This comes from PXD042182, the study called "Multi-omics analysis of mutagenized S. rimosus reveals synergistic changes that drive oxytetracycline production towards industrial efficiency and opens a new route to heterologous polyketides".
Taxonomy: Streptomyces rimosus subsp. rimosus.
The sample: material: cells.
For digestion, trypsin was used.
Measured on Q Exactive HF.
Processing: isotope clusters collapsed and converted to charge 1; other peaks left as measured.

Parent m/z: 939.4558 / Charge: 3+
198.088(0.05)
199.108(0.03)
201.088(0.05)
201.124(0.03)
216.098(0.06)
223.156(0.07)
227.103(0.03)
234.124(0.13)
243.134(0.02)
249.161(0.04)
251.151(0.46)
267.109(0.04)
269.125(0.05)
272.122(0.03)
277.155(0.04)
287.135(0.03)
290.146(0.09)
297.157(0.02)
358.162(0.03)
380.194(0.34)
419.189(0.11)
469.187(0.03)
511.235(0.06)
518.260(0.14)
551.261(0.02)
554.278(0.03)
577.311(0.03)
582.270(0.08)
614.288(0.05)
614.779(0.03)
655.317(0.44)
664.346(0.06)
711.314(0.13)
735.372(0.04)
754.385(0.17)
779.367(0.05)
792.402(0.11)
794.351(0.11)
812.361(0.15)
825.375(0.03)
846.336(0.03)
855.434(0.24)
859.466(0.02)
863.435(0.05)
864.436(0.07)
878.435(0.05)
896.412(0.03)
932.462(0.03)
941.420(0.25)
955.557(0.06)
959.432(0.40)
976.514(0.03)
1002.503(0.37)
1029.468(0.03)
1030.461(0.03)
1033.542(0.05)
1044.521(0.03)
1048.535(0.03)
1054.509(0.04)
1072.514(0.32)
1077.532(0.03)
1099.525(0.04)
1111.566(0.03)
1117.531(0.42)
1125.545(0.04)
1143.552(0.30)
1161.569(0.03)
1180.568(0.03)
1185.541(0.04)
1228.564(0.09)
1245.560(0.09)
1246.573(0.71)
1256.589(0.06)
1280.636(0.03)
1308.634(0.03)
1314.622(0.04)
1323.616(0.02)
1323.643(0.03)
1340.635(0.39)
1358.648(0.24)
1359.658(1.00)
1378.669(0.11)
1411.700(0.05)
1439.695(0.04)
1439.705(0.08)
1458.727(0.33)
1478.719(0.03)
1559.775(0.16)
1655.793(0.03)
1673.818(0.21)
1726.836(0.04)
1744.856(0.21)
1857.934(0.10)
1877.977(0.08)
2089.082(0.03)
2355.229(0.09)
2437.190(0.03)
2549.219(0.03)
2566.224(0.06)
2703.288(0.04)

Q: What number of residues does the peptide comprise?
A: Number of residues: 24.

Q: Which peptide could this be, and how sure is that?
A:
- IHEMAETFLANTVIEDFTVHVEDR | firm

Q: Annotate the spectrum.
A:
ion	m/z
internal-NT-18	198.088
internal-AE	201.088
internal-TV	201.124
internal-NT	216.098
a2	223.156
internal-IE	243.134
b2	251.151
internal-HE	267.109
internal-ANT-18	269.125
internal-ANT	287.135
y2	290.146
internal-IED	358.162
b3	380.194
y3	419.189
internal-HEMA	469.187
b4	511.235
y4	518.260
a5	554.278
b5	582.270
y10-18^2	614.779
y5	655.317
b6	711.314
y6	754.385
b7-18	794.351
b7	812.361
y7	855.434
b8-18	941.420
b8	959.432
y8	1002.503
y18-18^2	1044.521
b9-18	1054.509
b9	1072.514
y9-18	1099.525
y9	1117.531
b10-18	1125.545
b10	1143.552
y10-18	1228.564
y10	1246.573
b12-18	1340.635
b12	1358.648
y11	1359.658
b13-18	1439.695
y12	1458.727
y13	1559.775
y14-18	1655.793
y14	1673.818
y15-18	1726.836
y15	1744.856
y16	1857.934
y21	2437.190
y22	2566.224
y23	2703.288

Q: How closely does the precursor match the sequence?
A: That is an error of -1.1 ppm, since the calculated m/z is 939.4568.